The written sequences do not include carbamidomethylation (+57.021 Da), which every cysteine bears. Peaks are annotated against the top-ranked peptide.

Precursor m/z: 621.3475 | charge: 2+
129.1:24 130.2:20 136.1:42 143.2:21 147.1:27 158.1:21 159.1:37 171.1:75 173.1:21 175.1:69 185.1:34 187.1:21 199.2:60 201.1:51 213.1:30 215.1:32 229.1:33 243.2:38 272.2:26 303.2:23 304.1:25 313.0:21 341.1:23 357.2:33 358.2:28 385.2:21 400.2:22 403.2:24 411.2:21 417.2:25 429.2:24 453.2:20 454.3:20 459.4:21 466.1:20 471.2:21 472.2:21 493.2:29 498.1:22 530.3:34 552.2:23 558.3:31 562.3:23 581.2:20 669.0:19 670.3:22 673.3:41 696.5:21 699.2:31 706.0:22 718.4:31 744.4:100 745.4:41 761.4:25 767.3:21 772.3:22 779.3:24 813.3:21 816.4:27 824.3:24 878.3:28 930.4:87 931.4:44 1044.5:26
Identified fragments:
129.1	y1-H2O
147.1	y1
159.1	imm(W)
171.1	a2
199.2	b2
243.2	y2-NH3
357.2	y3
453.2	y4-H2O
471.2	y4
498.1	b4
673.3	y6
744.4	y7
745.4	y7 13C
930.4	y8
931.4	y8 13C
Shortlist:
1. VVIWASDNPLK (prob. 0.99)
Mods: none
Error: -0.9 ppm
Share of listed intensity explained: 34%
Backbone bonds with an ion: 7 of 10
From protein: nicotinate-nucleotide adenylyltransferase (Tery_0319, Q119N0)
Residues: 32-42

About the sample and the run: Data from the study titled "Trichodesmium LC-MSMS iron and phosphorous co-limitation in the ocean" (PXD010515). Source species: Trichodesmium erythraeum IMS101. Recorded for this sample: strain: IMS101. Digestion was done with trypsin. Source instrument: Orbitrap Fusion. The fragment scans are low resolution (about ±0.5 m/z).